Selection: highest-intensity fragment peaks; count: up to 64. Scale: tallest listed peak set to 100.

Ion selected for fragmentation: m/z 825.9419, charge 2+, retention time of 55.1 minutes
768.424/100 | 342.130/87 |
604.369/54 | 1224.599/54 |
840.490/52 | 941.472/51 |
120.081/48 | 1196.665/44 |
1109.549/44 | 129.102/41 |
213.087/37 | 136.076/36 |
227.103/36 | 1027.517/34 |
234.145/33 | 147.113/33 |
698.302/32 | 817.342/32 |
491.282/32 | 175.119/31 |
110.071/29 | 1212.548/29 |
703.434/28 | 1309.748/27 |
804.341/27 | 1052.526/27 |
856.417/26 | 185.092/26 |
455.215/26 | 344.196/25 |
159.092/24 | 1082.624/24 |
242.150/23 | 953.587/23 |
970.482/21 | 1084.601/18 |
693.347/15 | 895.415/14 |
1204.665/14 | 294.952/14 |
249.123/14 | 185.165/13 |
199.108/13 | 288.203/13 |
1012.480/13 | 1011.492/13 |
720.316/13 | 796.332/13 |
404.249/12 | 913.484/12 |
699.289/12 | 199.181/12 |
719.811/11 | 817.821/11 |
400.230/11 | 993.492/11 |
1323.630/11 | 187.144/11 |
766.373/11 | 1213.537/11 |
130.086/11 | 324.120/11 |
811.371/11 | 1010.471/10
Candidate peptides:
* DPELNEIHVLSGLSK 0.99
Molecular formula: C72H119N19O25
Calculated mass: 1649.8625 Da
Mass error: +4.1 ppm
Intensity explained: 49%
Cleavages seen: 13 of 14
Protein match: Muskelin (MKLN1, Q9UL63)
Order not shown by the fragments: G12-L13
Matched peaks:
- immonium H, 110.071
- y1-H2O+, 129.102
- y1-NH3+, 130.086
- y1+, 147.113
- a2+, 185.092
- PE-CO internal, 199.108
- b2+, 213.087
- PE internal, 227.103
- y2+, 234.145
- b3-H2O+, 324.120
- b3+, 342.130
- y4+, 404.249
- b4+, 455.215
- y5+, 491.282
- y6+, 604.369
- b6+, 698.302
- y7+, 703.434
- y14++, 768.424
- y8+, 840.490
- y9+, 953.587
- y10+, 1082.624
- y11+, 1196.665
- y12+, 1309.748

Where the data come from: The sample analysed here came from Homo sapiens. Method used for fragmentation: HCD.